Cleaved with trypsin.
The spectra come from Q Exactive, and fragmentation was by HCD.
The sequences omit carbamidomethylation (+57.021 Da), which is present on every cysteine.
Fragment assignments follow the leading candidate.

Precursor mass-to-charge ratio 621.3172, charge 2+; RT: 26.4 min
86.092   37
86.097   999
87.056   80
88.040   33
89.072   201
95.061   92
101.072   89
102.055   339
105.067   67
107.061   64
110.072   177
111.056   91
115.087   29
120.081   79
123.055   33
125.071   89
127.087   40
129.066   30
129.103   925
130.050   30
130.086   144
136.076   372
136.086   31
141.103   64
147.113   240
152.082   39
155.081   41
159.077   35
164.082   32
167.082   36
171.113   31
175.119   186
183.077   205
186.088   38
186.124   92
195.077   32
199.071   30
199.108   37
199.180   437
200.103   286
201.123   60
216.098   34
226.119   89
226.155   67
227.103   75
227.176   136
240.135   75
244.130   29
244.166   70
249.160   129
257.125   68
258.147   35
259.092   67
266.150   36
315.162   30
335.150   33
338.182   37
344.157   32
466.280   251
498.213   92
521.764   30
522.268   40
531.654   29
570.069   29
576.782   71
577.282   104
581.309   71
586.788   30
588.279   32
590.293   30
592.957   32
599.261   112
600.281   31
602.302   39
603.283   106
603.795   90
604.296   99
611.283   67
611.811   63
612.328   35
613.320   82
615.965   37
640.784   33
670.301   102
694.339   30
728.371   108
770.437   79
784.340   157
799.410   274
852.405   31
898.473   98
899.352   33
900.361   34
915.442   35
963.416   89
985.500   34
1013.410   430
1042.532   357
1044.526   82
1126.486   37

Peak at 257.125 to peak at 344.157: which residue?
For a gap of 87.032, the match is serine (S), with residue mass 87.032.

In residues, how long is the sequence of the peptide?
Peptide length = 11 residues.

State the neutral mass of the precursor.
Subtract 1.00728 from the m/z and multiply the result by 2: 1240.620 Da.

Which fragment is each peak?
| m/z | ion |
|---|---|
| 88.040 | imm(D) |
| 101.072 | imm(Q) |
| 120.081 | imm(F) |
| 129.103 | y1-H2O |
| 130.086 | y1-NH3 |
| 136.076 | imm(Y) |
| 147.113 | y1 |
| 183.077 | b2-NH3 |
| 200.103 | b2 |
| 226.119 | int(GSV-H2O) |
| 240.135 | int(SVA-H2O) |
| 244.130 | int(GSV) |
| 257.125 | b3 |
| 258.147 | int(SVA) |
| 344.157 | b4 |
| 466.280 | y3 |
| 521.764 | y9++ |
| 577.282 | y10-NH3++ |
| 581.309 | y4 |
| 728.371 | y5 |
| 799.410 | y6 |
| 898.473 | y7 |
| 985.500 | y8 |
| 1042.532 | y9 |

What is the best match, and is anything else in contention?
- AQGSVAFDYRK (prob. 99%)

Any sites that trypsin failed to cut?
Total missed: 1 (after R10).